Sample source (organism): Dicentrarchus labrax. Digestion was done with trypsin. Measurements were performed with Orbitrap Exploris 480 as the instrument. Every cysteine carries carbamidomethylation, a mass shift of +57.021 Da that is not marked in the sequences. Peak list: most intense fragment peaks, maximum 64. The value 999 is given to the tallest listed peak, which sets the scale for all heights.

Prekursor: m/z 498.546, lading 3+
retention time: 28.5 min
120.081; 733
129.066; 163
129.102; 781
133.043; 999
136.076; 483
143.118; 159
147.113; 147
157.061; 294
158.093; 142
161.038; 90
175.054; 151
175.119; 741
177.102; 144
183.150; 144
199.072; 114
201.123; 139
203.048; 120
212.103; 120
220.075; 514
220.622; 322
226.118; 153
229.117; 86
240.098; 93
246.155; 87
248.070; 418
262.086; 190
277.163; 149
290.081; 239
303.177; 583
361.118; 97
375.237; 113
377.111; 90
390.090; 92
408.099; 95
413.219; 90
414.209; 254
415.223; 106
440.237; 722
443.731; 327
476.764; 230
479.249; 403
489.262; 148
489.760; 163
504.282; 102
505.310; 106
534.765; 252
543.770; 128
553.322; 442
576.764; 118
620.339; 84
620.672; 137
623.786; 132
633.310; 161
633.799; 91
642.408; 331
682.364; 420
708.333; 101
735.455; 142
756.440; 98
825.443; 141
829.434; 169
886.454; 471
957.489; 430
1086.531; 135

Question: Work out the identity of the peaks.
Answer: 175.119 is y1 +R, 246.155 is y2 +A, 303.177 is y3 +G, 440.237 is y4 +H, 220.622 is y4^2+, 553.322 is y5 +L, 277.163 is y5^2+, 682.364 is y6 +E, 829.434 is y7 +F, 415.223 is y7^2+, 886.454 is y8 +G, 443.731 is y8^2+, 957.489 is y9 +A, 479.249 is y9^2+, 1086.531 is y10 +E, 543.770 is y10^2+, 623.786 is y11^2+ +C, 248.070 is b2 +CS, 408.099 is b3 +C, 158.093 is y1-NH3, 534.765 is y10-H2O^2+, 390.090 is b3-H2O, 133.043 is a1, 220.075 is a2, 129.066 is internal AG, 262.086 is internal CE-CO, 290.081 is internal CE, 361.118 is internal CEA, 377.111 is internal SCE, 120.081 is imm. F

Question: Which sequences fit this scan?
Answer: CSCEAGFELHGAR
Chance of being right: 0.99

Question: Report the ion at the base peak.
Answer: m/z 133.043 is assigned as a1, that is, the first residue (C), charge 1+, minus CO.

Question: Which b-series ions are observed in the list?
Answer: b2 and b3.

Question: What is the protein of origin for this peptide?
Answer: Selectin E (sele, A0A8P4KNF1), residues 432 to 444.